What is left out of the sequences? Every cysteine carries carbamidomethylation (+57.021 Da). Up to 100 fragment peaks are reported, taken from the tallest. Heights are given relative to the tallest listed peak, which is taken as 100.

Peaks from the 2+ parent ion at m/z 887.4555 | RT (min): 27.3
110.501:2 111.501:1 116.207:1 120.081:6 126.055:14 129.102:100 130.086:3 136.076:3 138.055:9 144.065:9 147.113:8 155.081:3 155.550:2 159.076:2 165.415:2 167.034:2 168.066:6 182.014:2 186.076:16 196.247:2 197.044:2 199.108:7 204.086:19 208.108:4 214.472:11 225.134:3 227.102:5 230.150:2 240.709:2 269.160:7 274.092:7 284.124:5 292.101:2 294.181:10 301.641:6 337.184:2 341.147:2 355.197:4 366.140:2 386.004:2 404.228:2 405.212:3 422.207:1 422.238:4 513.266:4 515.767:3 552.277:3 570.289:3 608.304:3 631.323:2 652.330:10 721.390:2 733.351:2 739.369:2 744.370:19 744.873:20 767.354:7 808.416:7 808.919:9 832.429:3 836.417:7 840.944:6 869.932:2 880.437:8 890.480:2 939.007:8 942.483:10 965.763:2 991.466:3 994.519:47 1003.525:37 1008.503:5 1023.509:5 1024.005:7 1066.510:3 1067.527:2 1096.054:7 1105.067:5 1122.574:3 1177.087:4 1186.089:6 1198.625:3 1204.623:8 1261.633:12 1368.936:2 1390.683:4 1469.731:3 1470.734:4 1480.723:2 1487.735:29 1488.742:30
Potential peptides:
1. GTKPEGPVQIDTEQFK 99%
Mods: none; Calculated mass: 1772.8945 Da; Cleavages seen: 12 of 15; Residues the ladder does not order: G1-T2, P7-V8, T12-E13
Peak annotations:
120.08	immonium F
129.10	y1-18
130.09	y1-17
147.11	y1
159.08	b2
269.16	b3-18
284.12	internal PEG
294.18	y2
337.18	internal KPE-18
355.20	internal KPE
404.23	y3-18
405.21	y3-17
422.24	y3
513.27	b5
552.28	b6-18
570.29	b6
608.30	internal PEGPVQ
631.32	y11^2
652.33	y5
744.37	y13^2
744.87	y13^2+i
767.35	y6
808.42	y14^2
808.92	y14^2+i
880.44	y7
991.47	y8-17
1008.50	y8
1122.57	b11
1204.62	y10
1261.63	y11
1390.68	y12
1469.73	y13-18
1470.73	y13-18+i
1480.72	b14
1487.74	y13
1488.74	y13+i

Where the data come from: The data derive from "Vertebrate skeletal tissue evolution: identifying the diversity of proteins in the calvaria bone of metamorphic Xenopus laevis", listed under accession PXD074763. organism=Xenopus laevis. Recorded for this sample: material: calvaria bone (frontoparietal); time: stage NF60 (metamorphic tadpole). Enzyme: trypsin. MS2 spectra: HCD, acquired on Q Exactive HF-X.